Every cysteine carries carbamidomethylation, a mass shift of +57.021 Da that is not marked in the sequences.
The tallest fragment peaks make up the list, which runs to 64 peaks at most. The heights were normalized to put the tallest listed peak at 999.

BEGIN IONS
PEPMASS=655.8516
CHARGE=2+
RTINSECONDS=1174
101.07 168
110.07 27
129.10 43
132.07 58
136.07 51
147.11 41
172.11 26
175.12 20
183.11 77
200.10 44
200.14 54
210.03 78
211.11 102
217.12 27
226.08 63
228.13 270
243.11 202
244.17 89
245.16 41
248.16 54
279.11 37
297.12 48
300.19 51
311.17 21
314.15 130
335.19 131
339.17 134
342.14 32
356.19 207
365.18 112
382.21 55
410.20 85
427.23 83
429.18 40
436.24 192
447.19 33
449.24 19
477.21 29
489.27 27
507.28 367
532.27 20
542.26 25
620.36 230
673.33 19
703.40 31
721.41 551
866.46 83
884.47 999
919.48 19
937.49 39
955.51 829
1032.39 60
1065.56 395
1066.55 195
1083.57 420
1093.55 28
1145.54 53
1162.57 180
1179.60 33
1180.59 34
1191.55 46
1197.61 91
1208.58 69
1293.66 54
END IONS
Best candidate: INQAYTIATSTK [high]
PTMs: none; Formula: C57H95N15O20; Monoisotopic mass: 1309.6878 Da; Precursor error: +0.7 ppm; Matched intensity: 80%; Source protein: Large ribosomal subunit protein eL6 (ACA1_369520, L8GY75)
Annotation: 101.07: imm(Q), 136.07: imm(Y), 147.11: y1, 200.10: QA internal, 200.14: a2, 211.11: b2-NH3, 228.13: b2, 243.11: NQ internal, 248.16: y2, 314.15: NQA internal, 335.19: y3, 339.17: b3-NH3, 356.19: b3, 410.20: b4-NH3, 427.23: b4, 436.24: y4, 477.21: NQAY internal, 489.27: y5-H2O, 507.28: y5, 620.36: y6, 673.33: b6-H2O, 703.40: y7-H2O, 721.41: y7, 866.46: y8-H2O, 884.47: y8, 937.49: y9-H2O, 955.51: y9, 1065.56: y10-H2O, 1066.55: y10-NH3, 1083.57: y10, 1179.60: y11-H2O, 1180.59: y11-NH3, 1197.61: y11

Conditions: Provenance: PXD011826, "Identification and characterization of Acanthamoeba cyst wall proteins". In terms of species, the sample is from Acanthamoeba castellanii str. Neff. Sample details: strain: Neff; material: purified mature cyst walls. Digestion of the proteins employed trypsin.